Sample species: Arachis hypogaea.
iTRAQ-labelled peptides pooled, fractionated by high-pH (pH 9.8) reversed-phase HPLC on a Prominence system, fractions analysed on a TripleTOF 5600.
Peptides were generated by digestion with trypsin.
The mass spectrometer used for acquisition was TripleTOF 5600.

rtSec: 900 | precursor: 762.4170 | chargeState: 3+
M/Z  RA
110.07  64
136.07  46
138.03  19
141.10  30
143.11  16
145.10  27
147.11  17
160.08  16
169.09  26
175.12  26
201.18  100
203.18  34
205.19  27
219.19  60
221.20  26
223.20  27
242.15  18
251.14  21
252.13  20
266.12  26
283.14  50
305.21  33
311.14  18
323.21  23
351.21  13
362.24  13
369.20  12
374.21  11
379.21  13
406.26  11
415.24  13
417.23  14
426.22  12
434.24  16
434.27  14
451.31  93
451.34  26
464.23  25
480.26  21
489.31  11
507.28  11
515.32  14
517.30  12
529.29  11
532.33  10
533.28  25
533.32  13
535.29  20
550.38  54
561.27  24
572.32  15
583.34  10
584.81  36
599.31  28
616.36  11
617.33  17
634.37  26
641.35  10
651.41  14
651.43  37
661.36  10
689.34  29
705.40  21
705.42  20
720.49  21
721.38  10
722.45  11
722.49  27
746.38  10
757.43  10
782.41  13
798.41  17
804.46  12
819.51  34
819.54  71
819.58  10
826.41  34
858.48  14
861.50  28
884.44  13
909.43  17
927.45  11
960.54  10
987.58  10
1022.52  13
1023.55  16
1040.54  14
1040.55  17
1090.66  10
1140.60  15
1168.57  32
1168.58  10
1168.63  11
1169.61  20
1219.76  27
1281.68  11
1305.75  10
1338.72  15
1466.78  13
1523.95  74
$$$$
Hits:
1) YFLHQHTIQLGQPATVK[iTRAQ8plex] - confident
Chemical formula: C99[13C]7H165N28[15N]O27
Theoretical neutral mass: 2284.2635 Da
Precursor mass error: -15.0 ppm
Intensity explained: 34%
Bond coverage: 14 of 16
Ions assigned: y1 +K[iTRAQ8plex] at 451.31, y2 +V at 550.38, y3 +T at 651.43, y4 +A at 722.49, y5 +P at 819.54, b2 +YF at 311.14, b4 +LH at 561.27, b5 +Q at 689.34, b6 +H at 826.41, b7 +T at 927.45, b7++ at 464.23, b8 +I at 1040.54, b9 +Q at 1168.58, b10 +L at 1281.68, b11 +G at 1338.72, b12 +Q at 1466.78, b13++ +P at 782.41, y7-NH3 at 987.58, b7-H2O at 909.43, b8-H2O at 1022.52, a2 at 283.14, a6 at 798.41, a9 at 1140.60, internal LHQ at 379.21, internal QHTI at 480.26, immonium H at 110.07, immonium Y at 136.07